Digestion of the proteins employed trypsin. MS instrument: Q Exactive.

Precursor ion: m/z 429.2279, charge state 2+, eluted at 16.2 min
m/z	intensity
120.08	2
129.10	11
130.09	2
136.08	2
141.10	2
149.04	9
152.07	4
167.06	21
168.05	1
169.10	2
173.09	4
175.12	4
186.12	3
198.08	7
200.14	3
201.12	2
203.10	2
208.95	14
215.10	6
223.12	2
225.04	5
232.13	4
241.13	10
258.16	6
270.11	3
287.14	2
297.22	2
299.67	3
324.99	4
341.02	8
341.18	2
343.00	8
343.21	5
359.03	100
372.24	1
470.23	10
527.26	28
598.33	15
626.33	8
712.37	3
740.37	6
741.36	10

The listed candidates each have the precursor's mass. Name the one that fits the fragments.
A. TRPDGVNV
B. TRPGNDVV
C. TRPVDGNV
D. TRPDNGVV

Answer: A
In terms of matched b and y ions, the counts are 6 for A, 2 for B, 4 for C and 3 for D.

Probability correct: 98%
Interpreted peaks:
mz,ion
232.13,y(2)
258.16,b(2)
470.23,b(4)
527.26,b(5)
626.33,b(6)
740.37,b(7)
215.10,y(2)-17
241.13,b(2)-17
598.33,a(6)
712.37,a(7)
270.11,int(PDG)